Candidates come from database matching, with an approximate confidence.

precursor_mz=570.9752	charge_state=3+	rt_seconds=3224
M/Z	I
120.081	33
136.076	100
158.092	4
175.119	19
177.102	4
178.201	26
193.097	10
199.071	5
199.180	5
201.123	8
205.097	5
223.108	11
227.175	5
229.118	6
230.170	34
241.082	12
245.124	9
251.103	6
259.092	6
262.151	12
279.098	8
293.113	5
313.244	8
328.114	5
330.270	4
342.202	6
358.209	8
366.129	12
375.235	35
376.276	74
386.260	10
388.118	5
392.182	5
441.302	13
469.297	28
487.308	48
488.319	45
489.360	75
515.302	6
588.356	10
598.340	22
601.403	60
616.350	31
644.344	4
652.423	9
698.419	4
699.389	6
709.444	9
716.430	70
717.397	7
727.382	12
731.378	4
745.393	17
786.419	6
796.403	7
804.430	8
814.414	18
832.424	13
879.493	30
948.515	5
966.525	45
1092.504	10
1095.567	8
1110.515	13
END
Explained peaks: 136.076 (imm Y), 158.092 (y1-NH3), 175.119 (y1), 199.180 (internal LI-CO), 201.123 (internal LS), 223.108 (internal SY-CO), 227.175 (internal LI), 229.118 (internal DL), 230.170 (intact tag), 241.082 (internal EE-H2O), 245.124 (y2-NH3), 251.103 (internal SY), 259.092 (internal EE), 262.151 (y2), 279.098 (internal YD), 342.202 (internal DLI), 358.209 (y3-NH3), 366.129 (internal SYD), 375.235 (y3), 392.182 (internal YDL), 469.297 (b2-H2O), 487.308 (b2), 488.319 (y4), 588.356 (a3), 598.340 (b3-H2O), 601.403 (y5), 616.350 (b3), 698.419 (y6-H2O), 716.430 (y6), 717.397 (a4), 727.382 (b4-H2O), 745.393 (b4), 804.430 (a5), 814.414 (b5-H2O), 832.424 (b5), 879.493 (y7), 948.515 (y8-H2O), 966.525 (y8), 1092.504 (b7-H2O), 1095.567 (y9), 1110.515 (b7)
Top candidate: EK[+229.1629]EESYDLILSR
ID confidence: 99%
PTMs: a TMT 6/10/11-plex tag on K2 | Molecular formula: C72[13C]4H124N17[15N]O26 | Error: -0.1 ppm | Matched intensity: 71% | Bond coverage: 10 of 11 | Protein match: Glutathione S-transferase A4 (Gsta4, P24472) | Position in protein: 116-127 | Species: Mus musculus | Measured neutral mass: 1709.904 Da | Order taken from the database: E1-K2

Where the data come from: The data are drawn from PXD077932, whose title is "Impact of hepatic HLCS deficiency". Organism(s): Mus musculus. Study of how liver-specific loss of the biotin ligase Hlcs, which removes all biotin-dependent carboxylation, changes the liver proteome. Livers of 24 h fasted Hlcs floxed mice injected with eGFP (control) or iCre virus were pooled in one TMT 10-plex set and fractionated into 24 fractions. The protease used was trypsin. Recorded with HCD fragmentation (instrument: Orbitrap Fusion Lumos).